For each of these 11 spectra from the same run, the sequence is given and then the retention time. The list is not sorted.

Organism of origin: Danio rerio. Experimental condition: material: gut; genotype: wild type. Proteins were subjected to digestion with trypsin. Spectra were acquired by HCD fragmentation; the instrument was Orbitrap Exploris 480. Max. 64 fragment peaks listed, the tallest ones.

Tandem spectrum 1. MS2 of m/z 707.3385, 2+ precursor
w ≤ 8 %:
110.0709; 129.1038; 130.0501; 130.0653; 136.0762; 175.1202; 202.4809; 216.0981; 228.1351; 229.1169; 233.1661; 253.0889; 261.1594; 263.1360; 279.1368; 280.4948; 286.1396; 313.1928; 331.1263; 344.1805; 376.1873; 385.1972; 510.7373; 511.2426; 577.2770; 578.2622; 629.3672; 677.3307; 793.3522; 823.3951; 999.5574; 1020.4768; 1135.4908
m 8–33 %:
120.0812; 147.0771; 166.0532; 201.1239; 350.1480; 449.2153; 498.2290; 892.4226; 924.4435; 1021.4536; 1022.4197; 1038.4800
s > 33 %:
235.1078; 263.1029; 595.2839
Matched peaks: y(1) +Q 147.0771, y(4) +HDV 498.2290, y(5) +P 595.2839, y(7) +DI 823.3951, y(8) +T 924.4435, y(9) +N 1038.4800, b(2) +DF 263.1029, b(3) +I 376.1873, y(1)-NH3 130.0501, y(2)-H2O 228.1351, y(2)-NH3 229.1169, y(5)-H2O 577.2770, y(5)-NH3 578.2622, y(9)-H2O 1020.4768, y(9)-NH3 1021.4536, y(9)-H2O 2+ 510.7373, a(2) 235.1078, NT internal 216.0981, FI-CO internal 233.1661, FI internal 261.1594, NTD internal 331.1263, PHD internal 350.1480, PHDV internal 449.2153, immonium H 110.0709, immonium F 120.0812
Sequence: DFINTDIPHDVQ
Confidence in the match: 99%
Recorded at 95.8 min

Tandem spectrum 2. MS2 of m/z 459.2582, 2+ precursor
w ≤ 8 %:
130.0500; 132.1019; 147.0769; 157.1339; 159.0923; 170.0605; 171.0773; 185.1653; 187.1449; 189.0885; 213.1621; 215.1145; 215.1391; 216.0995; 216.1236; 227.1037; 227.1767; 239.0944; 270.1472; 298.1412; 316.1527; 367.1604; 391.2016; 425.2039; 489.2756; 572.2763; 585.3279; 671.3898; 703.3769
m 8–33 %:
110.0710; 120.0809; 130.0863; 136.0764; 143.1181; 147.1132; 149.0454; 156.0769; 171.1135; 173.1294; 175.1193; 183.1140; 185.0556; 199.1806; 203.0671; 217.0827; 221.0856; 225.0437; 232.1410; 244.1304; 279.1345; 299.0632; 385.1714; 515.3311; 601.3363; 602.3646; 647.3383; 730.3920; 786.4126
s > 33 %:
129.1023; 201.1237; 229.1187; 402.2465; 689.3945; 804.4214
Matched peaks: y(1) +R 175.1193, y(2) +G 232.1410, y(4) +GI 402.2465, y(5) +I 515.3311, y(6) +S 602.3646, y(7) +S 689.3945, y(8) +D 804.4214, b(2) +LD 229.1187, b(3) +S 316.1527, y(2)-NH3 215.1145, y(7)-H2O 671.3898, y(8)-H2O 786.4126, b(3)-H2O 298.1412, b(4)-H2O 385.1714, a(2) 201.1237, IG-CO internal 143.1181, IG internal 171.1135, DS-H2O internal 185.0556, DS internal 203.0671
Sequence: LDSSIGIGR
Confidence in the match: 99%
Recorded at 45.2 min

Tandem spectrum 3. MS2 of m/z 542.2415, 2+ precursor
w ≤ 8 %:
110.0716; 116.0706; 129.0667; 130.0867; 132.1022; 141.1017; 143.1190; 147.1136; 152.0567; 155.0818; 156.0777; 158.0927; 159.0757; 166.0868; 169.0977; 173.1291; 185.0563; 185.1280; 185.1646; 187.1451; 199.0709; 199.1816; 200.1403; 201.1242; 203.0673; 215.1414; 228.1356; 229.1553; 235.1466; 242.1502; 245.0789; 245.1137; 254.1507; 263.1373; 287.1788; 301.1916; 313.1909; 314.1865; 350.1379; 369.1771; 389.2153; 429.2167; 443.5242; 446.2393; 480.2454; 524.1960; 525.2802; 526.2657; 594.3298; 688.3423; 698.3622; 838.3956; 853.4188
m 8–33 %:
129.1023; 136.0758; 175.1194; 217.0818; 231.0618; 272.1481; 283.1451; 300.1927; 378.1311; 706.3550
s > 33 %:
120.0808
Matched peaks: y(1) +R 175.1194, y(3) +VD 389.2153, y(4) +G 446.2393, y(5) 2+ +P 272.1481, y(6) +Y 706.3550, y(7) +F 853.4188, b(2) +DD 231.0618, b(3) +F 378.1311, y(1)-NH3 158.0927, y(5)-H2O 525.2802, y(5)-NH3 526.2657, y(6)-H2O 688.3423, a(2) 203.0673, a(3) 350.1379, PG internal 155.0818, PGV internal 254.1507, PGVD internal 369.1771, immonium F 120.0808, immonium Y 136.0758
Sequence: DDFYPGVDR
Confidence in the match: 99%
Recorded at 61.9 min

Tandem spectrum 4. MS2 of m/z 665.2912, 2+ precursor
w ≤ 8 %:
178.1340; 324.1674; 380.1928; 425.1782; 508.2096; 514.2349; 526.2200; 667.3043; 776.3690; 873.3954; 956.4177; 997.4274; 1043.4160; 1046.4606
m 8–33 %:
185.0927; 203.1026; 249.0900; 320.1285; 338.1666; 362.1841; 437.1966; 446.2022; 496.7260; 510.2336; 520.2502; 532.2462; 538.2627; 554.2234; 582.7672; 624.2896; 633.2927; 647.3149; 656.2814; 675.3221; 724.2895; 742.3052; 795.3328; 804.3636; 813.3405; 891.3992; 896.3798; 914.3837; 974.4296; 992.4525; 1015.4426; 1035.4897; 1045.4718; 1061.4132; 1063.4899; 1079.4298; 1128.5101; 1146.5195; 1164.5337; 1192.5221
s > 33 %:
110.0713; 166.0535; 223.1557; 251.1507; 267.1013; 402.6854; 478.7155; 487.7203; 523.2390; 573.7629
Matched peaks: y(1) +M(+15.99) 166.0535, y(2) +T 267.1013, y(5) +STA 526.2200, y(10) 1079.4298, y(11) +I 1192.5221, b(2) +HI 251.1507, b(3) +E 380.1928, b(5) +GT 538.2627, b(6) +H 675.3221, b(6) 2+ 338.1666, b(7) +E 804.3636, b(7) 2+ 402.6854, b(8) +S 891.3992, b(8) 2+ 446.2022, b(9) +T 992.4525, b(9) 2+ 496.7260, b(10) +A 1063.4899, b(10) 2+ 532.2462, b(11) +T 1164.5337, b(11) 2+ 582.7672, y(2)-CH4SO 203.1026, y(2)-H2O 249.0900, y(3)-H2O 320.1285, y(5)-H2O 508.2096, y(10)-H2O 1061.4132, b(3)-H2O 362.1841, b(5)-H2O 520.2502, b(8)-H2O 873.3954, b(8)-H2O 2+ 437.1966, b(9)-H2O 974.4296, b(9)-H2O 2+ 487.7203, b(10)-H2O 1045.4718, b(10)-H2O 2+ 523.2390, b(11)-H2O 1146.5195, b(11)-H2O 2+ 573.7629, a(2) 223.1557, a(7) 776.3690, a(10) 1035.4897, p-CH4SO 2+ 633.2927, p-H2O 2+ 656.2814, EGTH internal 425.1782, immonium H 110.0713
Sequence: HIEGTHESTATM(+15.99)
Confidence in the match: 99%
Recorded at 21.9 min

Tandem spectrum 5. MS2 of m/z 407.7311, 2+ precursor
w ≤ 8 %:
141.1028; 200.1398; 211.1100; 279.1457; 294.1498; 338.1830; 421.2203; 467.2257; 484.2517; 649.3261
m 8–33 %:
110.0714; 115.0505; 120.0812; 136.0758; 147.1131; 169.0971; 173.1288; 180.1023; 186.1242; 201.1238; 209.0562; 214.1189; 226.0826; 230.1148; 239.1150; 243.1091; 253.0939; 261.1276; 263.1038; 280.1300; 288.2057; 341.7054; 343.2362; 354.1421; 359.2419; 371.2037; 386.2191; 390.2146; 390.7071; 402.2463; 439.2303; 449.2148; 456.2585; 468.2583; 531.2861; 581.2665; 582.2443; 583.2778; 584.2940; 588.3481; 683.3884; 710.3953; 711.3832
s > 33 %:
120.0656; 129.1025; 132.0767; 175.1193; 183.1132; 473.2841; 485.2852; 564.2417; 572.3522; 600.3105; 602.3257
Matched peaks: y(1) +R 175.1193, y(2) +L 288.2057, y(3) +A 359.2419, y(4) +N 473.2841, y(5) +V 572.3522, b(2) +NQ 243.1091, y(4)-NH3 456.2585, y(6)-NH3 683.3884, b(2)-NH3 226.0826
Sequence: NQVNALR
Confidence in the match: 99%
Recorded at 24.9 min

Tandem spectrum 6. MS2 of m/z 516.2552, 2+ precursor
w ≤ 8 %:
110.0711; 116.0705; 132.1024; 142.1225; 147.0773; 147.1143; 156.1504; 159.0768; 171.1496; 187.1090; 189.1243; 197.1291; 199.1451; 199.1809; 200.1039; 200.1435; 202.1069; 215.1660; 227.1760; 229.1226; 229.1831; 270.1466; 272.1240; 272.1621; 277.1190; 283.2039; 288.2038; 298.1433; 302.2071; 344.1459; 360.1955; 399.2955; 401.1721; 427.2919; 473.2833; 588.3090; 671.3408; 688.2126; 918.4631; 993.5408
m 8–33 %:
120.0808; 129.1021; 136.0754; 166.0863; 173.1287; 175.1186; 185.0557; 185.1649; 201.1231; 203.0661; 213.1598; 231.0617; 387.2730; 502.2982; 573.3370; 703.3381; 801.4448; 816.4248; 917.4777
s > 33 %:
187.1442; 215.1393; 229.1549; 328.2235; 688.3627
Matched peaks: y(1) +R 175.1186, y(2) +L 288.2038, y(3) +V 387.2730, y(4) +D 502.2982, y(5) +A 573.3370, y(6) +D 688.3627, y(7) +I 801.4448, b(2) +DD 231.0617, b(3) +I 344.1459, y(6)-NH3 671.3408, a(2) 203.0661
Sequence: DDIDADVLR
Confidence in the match: 99%
Recorded at 69.6 min

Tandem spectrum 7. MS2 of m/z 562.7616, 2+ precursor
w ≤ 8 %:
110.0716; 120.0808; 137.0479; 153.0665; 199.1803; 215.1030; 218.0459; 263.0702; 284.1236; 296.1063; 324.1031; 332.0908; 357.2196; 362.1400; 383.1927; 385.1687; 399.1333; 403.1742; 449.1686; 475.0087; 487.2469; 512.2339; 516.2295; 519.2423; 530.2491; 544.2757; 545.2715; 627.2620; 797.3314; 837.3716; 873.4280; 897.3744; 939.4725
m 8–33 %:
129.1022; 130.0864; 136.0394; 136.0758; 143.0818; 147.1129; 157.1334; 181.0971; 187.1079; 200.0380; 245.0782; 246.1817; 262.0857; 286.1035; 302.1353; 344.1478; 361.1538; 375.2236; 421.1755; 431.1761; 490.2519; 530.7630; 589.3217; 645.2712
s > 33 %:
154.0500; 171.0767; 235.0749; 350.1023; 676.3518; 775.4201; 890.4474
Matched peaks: y(1) +K 147.1129, y(2) +V 246.1817, y(3) +E 375.2236, y(4) +D 490.2519, y(5) +V 589.3217, y(6) +S 676.3518, y(7) +V 775.4201, y(8) +D 890.4474, y(9) 2+ +M(+15.99) 519.2423, b(2) +SM(+15.99) 235.0749, b(3) +D 350.1023, b(4) +V 449.1686, y(1)-H2O 129.1022, y(1)-NH3 130.0864, y(8)-NH3 873.4280, y(9)-CH4SO 2+ 487.2469, b(2)-CH4SO 171.0767, b(3)-CH4SO 286.1035, b(3)-H2O 332.0908, a(4) 421.1755, p-CH4SO 2+ 530.7630, VS internal 187.1079, DV internal 215.1030, DE internal 245.0782, M(+15.99)D internal 263.0702, DVS-H2O internal 284.1236, DVS internal 302.1353, VDE internal 344.1478, M(+15.99)DV internal 362.1400, SVDE internal 431.1761
Sequence: SM(+15.99)DVSVDEVK
Confidence in the match: 99%
Recorded at 32.2 min

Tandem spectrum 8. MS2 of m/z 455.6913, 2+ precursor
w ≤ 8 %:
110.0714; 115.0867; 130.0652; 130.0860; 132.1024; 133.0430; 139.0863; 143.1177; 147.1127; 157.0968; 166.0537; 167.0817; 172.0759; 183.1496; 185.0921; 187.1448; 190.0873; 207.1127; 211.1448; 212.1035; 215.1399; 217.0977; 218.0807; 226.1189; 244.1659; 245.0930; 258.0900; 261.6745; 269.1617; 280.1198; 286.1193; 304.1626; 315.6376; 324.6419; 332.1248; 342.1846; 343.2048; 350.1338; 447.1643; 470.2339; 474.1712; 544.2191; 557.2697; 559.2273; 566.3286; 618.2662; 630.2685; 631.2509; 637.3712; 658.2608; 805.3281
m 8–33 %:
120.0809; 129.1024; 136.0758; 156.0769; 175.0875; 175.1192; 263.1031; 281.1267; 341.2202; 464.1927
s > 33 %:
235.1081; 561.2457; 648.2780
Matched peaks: y(1) +R 175.1192, y(2) +E 304.1626, y(3) +C(+57.02) 464.1927, y(4) +P 561.2457, y(4) 2+ 281.1267, y(5) +S 648.2780, y(5) 2+ 324.6419, b(2) +DF 263.1031, b(3) +S 350.1338, y(3)-NH3 447.1643, y(4)-NH3 544.2191, y(5)-H2O 630.2685, y(5)-NH3 631.2509, y(5)-H2O 2+ 315.6376, b(2)-H2O 245.0930, b(3)-H2O 332.1248, a(2) 235.1081, SP-CO internal 157.0968, SP-H2O internal 167.0817, SP internal 185.0921, PC(+57.02) internal 258.0900, immonium F 120.0809, immonium C(cam) 133.0430
Sequence: DFSPC(+57.02)ER
Confidence in the match: 99%
Recorded at 30.9 min

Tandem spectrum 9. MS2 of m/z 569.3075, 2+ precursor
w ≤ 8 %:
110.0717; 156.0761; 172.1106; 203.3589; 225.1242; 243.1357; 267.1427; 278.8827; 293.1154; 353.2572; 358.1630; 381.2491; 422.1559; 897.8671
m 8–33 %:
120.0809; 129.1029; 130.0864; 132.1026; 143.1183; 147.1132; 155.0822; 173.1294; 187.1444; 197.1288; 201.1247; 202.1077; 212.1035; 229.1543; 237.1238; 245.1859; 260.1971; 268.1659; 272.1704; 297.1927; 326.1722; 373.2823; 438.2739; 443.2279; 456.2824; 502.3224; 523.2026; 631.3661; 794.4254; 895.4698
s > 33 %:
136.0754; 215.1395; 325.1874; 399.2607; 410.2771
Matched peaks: y(1) +K 147.1132, y(2) +L 260.1971, y(3) +L 373.2823, y(4) +E 502.3224, y(5) +E 631.3661, y(6) +Y 794.4254, y(7) +T 895.4698, b(2) +EL 243.1357, y(1)-H2O 129.1029, y(1)-NH3 130.0864, b(2)-H2O 225.1242, b(3)-H2O 326.1722, a(2) 215.1395, YEE internal 422.1559, TYEE internal 523.2026, immonium Y 136.0754
Sequence: ELTYEELLK
Confidence in the match: 99%
Recorded at 96.0 min

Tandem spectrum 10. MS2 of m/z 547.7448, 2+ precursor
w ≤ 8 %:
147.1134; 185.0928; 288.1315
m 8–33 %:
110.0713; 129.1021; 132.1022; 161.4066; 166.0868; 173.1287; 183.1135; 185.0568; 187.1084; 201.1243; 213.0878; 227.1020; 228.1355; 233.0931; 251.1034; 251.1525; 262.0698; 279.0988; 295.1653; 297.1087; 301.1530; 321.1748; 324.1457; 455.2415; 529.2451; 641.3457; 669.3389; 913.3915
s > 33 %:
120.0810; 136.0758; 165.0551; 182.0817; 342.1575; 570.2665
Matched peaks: y(1) +Y 182.0817, y(2) +D 297.1087, b(3) +GFH 342.1575, b(4) +L 455.2415, b(5) +D 570.2665, b(6) +V 669.3389, y(2)-H2O 279.0988, b(3)-H2O 324.1457, a(6) 641.3457, HL internal 251.1525, immonium H 110.0713, immonium F 120.0810, immonium Y 136.0758
Sequence: GFHLDVEDY
Confidence in the match: 99%
Recorded at 93.0 min

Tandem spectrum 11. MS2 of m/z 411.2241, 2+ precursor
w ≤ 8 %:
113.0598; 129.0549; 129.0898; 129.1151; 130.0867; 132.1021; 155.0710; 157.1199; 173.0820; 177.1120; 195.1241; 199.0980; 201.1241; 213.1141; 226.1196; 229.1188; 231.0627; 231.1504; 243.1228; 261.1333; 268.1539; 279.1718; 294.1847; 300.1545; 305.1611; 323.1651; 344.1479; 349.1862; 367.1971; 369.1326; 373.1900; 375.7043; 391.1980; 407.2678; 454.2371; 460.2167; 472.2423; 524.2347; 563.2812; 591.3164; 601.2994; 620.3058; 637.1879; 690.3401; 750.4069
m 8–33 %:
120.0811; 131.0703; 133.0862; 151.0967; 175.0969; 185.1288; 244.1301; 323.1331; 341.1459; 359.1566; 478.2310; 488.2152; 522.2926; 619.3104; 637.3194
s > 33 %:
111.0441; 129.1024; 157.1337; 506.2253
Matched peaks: y(1) +L 132.1021, y(2) +F 279.1718, y(3) +K 407.2678, y(4) +D 522.2926, y(5) +D 637.3194, y(6) +L 750.4069, y(6) 2+ 375.7043, b(2) +AL 185.1288, b(3) +D 300.1545, b(6) +DKF 690.3401, y(5)-H2O 619.3104, y(6)-NH3 2+ 367.1971, a(2) 157.1337, LDD internal 344.1479, DDK internal 359.1566, DKF internal 391.1980, LDDK internal 472.2423, DDKF internal 506.2253, immonium F 120.0811
Sequence: ALDDKFL
Confidence in the match: 99%
Recorded at 72.9 min